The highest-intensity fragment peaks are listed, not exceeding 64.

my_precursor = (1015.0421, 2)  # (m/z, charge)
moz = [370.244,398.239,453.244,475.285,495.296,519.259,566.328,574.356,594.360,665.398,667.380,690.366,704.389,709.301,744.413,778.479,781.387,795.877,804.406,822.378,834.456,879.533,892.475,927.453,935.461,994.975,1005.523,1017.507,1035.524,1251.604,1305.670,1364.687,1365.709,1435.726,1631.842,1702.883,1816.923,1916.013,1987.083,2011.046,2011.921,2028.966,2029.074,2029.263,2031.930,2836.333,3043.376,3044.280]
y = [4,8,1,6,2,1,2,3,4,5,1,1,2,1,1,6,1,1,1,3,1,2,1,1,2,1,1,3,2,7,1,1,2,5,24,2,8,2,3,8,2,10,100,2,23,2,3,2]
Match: IVGGAPVAITDGSWMVSIQK (confidence 99%)
Formula: C91H149N23O27S; Monoisotopic mass: 2028.0714 Da; Mass error: -0.9 ppm; Precursor neutral mass: 2028.070 Da; Residues the ladder does not order: G12-M15, S17-K20
Fragment ions: p = 2029.074, y15 = 1631.842, b5 = 398.239, y18 = 1816.923, y11 = 1251.604, y4 = 475.285, b9 = 778.479, b8 = 665.398, y13 = 1435.726, b7 = 594.360, y3-H2O = 370.244, y9-H2O = 1017.507, y5 = 574.356, y19 = 1916.013, y16 = 1702.883, b6 = 495.296, y9 = 1035.524, b10 = 879.533, y12 = 1364.687

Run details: The proteins had been digested by trypsin. Analysis was carried out on timsTOF Pro.